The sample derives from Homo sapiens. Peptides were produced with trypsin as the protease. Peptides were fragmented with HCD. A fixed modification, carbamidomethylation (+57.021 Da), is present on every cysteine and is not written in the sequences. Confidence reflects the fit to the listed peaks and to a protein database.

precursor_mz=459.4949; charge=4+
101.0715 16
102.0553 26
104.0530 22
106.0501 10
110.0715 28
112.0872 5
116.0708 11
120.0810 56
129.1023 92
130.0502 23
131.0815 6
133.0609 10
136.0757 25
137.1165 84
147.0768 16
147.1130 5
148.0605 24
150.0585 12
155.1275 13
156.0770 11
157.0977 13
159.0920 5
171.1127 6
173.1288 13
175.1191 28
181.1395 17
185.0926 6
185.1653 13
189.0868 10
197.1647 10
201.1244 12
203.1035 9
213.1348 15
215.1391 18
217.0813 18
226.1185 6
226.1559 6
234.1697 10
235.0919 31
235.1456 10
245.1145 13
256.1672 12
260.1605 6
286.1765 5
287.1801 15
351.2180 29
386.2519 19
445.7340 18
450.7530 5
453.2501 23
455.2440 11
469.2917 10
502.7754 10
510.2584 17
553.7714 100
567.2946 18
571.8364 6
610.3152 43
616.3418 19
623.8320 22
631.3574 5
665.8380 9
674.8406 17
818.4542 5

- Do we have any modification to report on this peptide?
  No, nothing to report.

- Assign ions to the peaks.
  553.7714: y9^2+ | 610.3152: y10^2+ | 175.1191: y1 | 102.0553: immonium E | 104.0530: immonium M | 386.2519: b3 | 616.3418: b5 | 445.7340: y7^2+ | 674.8406: y11^2+ | 510.2584: y8^2+ | 455.2440: precursor-NH3^4+ | 469.2917: b4-H2O | 235.1456: b4-H2O^2+ | 665.8380: y11-H2O^2+ | 112.0872: immonium R-NH3

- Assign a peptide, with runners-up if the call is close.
  RTKTEISEMNRNISR
Confidence: very strong, 99%